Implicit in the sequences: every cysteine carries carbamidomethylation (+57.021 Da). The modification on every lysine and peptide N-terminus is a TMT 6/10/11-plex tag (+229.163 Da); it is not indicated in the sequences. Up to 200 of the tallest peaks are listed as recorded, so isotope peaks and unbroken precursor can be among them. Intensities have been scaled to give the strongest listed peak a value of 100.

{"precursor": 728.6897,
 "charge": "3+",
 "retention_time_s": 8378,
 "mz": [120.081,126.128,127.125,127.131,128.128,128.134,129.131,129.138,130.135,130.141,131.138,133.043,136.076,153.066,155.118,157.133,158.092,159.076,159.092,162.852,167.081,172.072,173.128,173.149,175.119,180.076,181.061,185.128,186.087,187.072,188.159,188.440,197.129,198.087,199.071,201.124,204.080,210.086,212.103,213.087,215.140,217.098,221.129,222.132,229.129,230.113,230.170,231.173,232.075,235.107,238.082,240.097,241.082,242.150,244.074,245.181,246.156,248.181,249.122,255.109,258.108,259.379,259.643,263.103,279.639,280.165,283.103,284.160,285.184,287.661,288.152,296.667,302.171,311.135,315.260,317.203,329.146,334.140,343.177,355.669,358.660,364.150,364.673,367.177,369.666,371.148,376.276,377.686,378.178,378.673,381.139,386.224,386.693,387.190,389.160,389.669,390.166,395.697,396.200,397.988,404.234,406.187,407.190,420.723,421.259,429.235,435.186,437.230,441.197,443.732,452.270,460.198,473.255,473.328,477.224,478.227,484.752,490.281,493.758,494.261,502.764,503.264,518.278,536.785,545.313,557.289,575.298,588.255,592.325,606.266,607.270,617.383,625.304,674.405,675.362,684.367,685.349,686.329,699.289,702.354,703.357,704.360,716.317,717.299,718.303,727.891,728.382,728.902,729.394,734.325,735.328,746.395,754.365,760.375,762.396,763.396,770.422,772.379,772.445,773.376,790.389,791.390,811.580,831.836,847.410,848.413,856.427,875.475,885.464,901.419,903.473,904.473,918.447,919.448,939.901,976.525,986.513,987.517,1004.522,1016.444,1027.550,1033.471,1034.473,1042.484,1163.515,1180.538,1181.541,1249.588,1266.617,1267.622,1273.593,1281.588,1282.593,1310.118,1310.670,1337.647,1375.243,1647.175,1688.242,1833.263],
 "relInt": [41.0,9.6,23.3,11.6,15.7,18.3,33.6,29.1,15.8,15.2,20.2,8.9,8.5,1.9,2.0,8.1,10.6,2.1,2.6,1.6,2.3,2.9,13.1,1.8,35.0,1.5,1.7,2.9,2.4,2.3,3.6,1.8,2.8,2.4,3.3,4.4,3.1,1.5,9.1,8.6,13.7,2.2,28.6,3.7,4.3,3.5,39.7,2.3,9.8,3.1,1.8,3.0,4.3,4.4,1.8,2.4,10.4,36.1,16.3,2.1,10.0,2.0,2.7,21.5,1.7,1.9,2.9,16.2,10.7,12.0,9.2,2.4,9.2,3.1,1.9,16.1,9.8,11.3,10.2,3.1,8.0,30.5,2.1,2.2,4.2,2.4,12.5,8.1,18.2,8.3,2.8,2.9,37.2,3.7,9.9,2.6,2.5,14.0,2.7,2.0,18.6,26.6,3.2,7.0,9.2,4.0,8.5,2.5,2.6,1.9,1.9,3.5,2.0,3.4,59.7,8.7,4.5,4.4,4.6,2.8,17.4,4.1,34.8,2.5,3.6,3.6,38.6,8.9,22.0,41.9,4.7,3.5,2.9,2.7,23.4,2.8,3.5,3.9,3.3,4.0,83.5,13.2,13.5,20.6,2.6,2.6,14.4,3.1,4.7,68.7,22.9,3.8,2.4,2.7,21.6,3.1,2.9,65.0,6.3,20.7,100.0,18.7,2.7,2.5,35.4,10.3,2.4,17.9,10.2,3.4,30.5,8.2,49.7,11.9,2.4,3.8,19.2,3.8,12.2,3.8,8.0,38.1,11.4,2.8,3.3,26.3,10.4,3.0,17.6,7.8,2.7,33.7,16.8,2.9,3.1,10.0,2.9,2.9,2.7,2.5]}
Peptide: SSNGQSITFDAIQEACAR
Reliability: confident, 99%
Chemical formula: C87[13C]4H147N26[15N]O33S
Calculated mass: 2183.0480 Da
Precursor mass error: -0.3 ppm
Cleavages seen: 17 of 17
What each peak is:
y1	175.119
y2	246.156
y3	406.187
y4	477.224
y5	606.266
y6	734.325
y7	847.410
y8	918.447
y9	1033.471
y10	1180.538
y11	1281.588
b1	317.203
b2	404.234
b3	518.278
b4	575.298
b5	703.357
b6	790.389
b7	903.473
b8	1004.522
b10	1266.617
b11	1337.647
y1-NH3	158.092
y2-NH3	229.129
y3-NH3	389.160
y4-NH3	460.198
y5-H2O	588.255
y6-H2O	716.317
y6-NH3	717.299
y6-H2O^2+	358.660
y8-NH3	901.419
y9-NH3	1016.444
y10-NH3	1163.515
b2-H2O	386.224
b4-H2O	557.289
b5-H2O	685.349
b5-NH3	686.329
b6-H2O	772.379
b7-H2O	885.464
b8-H2O	986.513
b10-NH3	1249.588
a3	490.281
a5	675.362
a6	762.396
a7	875.475
a8	976.525
int AI-CO	157.133
int DA-CO	159.076
int NG	172.072
int SI-CO	173.128
int AI	185.128
int GQ	186.087
int DA	187.072
int IT-H2O	197.129
int SI	201.124
int AC-CO	204.080
int IT	215.140
int TF-CO	221.129
int QE-CO	230.113
int AC	232.075
int FD-CO	235.107
int QE-H2O	240.097
int IQ	242.150
int TF	249.122
int QE	258.108
int FD	263.103
int SIT-H2O	284.160
int SIT	302.171
int QEA-H2O	311.135
int QEA	329.146
int FDA	334.140
int TFD	364.150
int TFDA	435.186
imm F	120.081
imm C(cam)	133.043
whole tag	230.170
reporter ion	126.128
reporter ion	127.125
reporter ion	127.131
reporter ion	128.128
reporter ion	128.134
reporter ion	129.131
reporter ion	129.138
reporter ion	130.135
reporter ion	130.141
reporter ion	131.138
int TF-CO isotope	222.132
whole tag isotope	231.173
y3-NH3 isotope	390.166
y3 isotope	407.190
y4 isotope	478.227
y5 isotope	607.270
b5 isotope	704.360
y6-NH3 isotope	718.303
y6 isotope	735.328
a6 isotope	763.396
b6-H2O isotope	773.376
b6 isotope	791.390
y7 isotope	848.413
b7 isotope	904.473
y8 isotope	919.448
b8-H2O isotope	987.517
y9 isotope	1034.473
y10 isotope	1181.541
b10 isotope	1267.622
y11 isotope	1282.593

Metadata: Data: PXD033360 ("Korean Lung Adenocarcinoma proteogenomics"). Sample species: Homo sapiens. Conditions of this sample: material: lung tissue; clinical group: never-smoker lung adenocarcinoma without EGFR or ALK alteration; extract: tryptic peptides, high-pH reversed-phase fraction, global proteome; fraction: 4. Cleaved with trypsin. The spectra come from Q Exactive, and fragmentation was by HCD.